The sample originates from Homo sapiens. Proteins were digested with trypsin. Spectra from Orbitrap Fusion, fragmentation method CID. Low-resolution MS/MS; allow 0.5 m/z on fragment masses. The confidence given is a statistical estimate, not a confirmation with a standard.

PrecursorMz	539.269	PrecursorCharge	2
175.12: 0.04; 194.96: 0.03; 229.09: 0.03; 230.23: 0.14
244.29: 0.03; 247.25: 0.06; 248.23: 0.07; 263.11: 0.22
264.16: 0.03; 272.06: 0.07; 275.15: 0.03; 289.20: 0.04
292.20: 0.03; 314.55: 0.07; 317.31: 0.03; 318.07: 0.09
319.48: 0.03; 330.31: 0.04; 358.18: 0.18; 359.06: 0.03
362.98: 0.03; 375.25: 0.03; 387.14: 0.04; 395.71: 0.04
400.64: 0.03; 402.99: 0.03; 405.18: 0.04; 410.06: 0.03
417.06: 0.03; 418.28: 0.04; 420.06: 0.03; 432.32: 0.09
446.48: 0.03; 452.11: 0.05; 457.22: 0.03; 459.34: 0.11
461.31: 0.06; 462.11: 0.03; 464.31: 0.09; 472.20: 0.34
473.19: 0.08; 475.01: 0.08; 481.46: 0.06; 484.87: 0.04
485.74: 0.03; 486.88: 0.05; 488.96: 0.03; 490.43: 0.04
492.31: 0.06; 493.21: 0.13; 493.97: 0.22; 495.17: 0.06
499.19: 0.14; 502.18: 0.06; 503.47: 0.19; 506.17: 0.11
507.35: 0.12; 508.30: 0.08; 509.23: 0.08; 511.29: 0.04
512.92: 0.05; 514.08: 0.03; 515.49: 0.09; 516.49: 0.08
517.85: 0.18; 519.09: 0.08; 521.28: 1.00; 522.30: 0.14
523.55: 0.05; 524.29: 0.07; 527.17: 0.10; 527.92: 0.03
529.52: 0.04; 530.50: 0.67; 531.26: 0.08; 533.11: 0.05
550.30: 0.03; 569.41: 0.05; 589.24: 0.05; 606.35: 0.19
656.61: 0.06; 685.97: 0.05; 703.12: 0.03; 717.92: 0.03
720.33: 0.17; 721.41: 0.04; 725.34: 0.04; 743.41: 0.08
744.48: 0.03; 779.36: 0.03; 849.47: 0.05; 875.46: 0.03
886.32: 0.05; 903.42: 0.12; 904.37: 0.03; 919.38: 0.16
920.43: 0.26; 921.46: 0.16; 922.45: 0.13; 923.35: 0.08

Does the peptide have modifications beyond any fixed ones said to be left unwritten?
Yes (a TMT 6/10/11-plex tag on the N-terminus and carbamidomethylation on C6).

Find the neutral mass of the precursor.
A neutral mass of 1076.523 Da follows from (m/z − 1.00728) × 2.

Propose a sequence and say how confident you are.
1. [+229.1629]-QNPSSC[+57.0215]R | 98%

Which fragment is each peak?
175.12 is y1 | 509.23 is y4 | 606.35 is y5 | 720.33 is y6 | 358.18 is b1 | 472.20 is b2 | 569.41 is b3 | 743.41 is b5 | 903.42 is b6 | 318.07 is y2-NH3 | 405.18 is y3-NH3 | 725.34 is b5-H2O | 330.31 is a1 | 530.50 is prec-H2O^2 | 359.06 is b1 iso1 | 473.19 is b2 iso1 | 721.41 is y6 iso1 | 744.48 is b5 iso1 | 904.37 is b6 iso1